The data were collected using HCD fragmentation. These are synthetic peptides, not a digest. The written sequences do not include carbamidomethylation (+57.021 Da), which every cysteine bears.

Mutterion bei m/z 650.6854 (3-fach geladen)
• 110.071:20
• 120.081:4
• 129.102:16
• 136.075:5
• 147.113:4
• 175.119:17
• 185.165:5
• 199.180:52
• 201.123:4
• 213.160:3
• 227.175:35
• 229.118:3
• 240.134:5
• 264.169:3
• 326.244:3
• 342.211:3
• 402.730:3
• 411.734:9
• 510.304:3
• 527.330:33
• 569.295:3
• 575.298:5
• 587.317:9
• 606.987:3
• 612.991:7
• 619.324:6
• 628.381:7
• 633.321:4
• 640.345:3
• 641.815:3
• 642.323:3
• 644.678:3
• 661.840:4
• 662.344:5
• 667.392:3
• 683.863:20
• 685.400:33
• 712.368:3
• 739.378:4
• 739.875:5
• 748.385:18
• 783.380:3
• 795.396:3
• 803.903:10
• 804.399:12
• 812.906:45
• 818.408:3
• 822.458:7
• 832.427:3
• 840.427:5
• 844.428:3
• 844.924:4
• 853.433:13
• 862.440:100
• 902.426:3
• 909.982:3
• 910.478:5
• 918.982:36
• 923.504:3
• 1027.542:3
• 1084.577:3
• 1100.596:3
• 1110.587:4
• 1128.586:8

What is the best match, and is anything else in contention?
ILVEESREATHGTPAALR, 0.99

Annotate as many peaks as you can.
y_16++ (862.440), a_2 (199.180), y_15++ (812.906), y_17++ (918.982), b_2 (227.175), y_5 (527.330), y_7 (685.400), imm. H (110.071), y_13++ (683.863), y_14++ (748.385), y_1 (175.119), y_16-H2O++ (853.433), y_15-NH3++ (804.399), y_15-H2O++ (803.903), y_8++ (411.734), b_10 (1128.586), y_17+++ (612.991), y_8 (822.458), y_6 (628.381), y_14-NH3++ (739.875), y_16+++ (575.298), internal PAA (240.134), internal LV-CO (185.165), b_12++ 13C (662.344), y_17-H2O++ 13C (910.478), b_12++ (661.840), internal VE-CO (201.123), y_14-H2O++ (739.378), b_10-H2O (1110.587), y_9 (923.504), b_13++ (712.368), y_8-H2O++ (402.730), internal VE (229.118), parent-H2O+++ (644.678), y_7-H2O (667.392), y_17-H2O++ (909.982), b_3 (326.244), y_3-NH3 (342.211), y_5-NH3 (510.304), y_5++ (264.169), internal LV (213.160), a_10 (1100.596), y_12++ (640.345), b_9 (1027.542)